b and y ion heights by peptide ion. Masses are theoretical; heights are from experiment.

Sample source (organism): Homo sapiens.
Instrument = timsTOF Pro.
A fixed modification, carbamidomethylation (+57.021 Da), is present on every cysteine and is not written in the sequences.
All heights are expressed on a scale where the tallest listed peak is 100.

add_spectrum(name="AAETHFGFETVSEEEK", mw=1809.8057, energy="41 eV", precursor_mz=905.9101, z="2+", Mz=[373.17, 405.20, 510.23, 621.27, 657.30, 714.32, 720.34, 861.39, 990.43, 1091.48, 1154.52, 1301.59, 1438.65, 1535.66], RelativeIntensity=[97, 75, 100, 87, 58, 55, 74, 71, 38, 32, 24, 82, 29, 62], label=["b4", "y3", "b5", "y5", "b6", "b7", "y6", "b8", "b9", "b10", "y10", "y11", "y12", "b14"])

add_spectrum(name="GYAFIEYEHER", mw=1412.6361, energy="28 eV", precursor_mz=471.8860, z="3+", Mz=[292.13, 367.17, 441.22, 488.23, 570.26, 597.28, 733.33, 844.39, 862.37, 975.45, 1122.52], RelativeIntensity=[46, 72, 40, 47, 100, 75, 64, 60, 38, 84, 40], label=["b3", "y5++", "y3", "y7++", "y4", "y9++", "y5", "b7", "y6", "y7", "y8"])

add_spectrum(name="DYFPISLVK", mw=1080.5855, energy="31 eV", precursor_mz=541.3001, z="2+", Mz=[279.10, 446.30, 559.38, 656.43, 803.50], RelativeIntensity=[33, 34, 34, 100, 49], label=["b2", "y4", "y5", "y6", "y7"])

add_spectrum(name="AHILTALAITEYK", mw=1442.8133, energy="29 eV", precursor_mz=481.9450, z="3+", Mz=[310.18, 322.19, 435.27, 439.22, 505.28, 536.32, 540.27, 607.36, 653.35, 720.44, 724.39, 791.48], RelativeIntensity=[59, 41, 62, 71, 6, 61, 100, 41, 35, 27, 39, 46], label=["y2", "b3", "b4", "y3", "y9++", "b5", "y4", "b6", "y5", "b7", "y6", "b8"])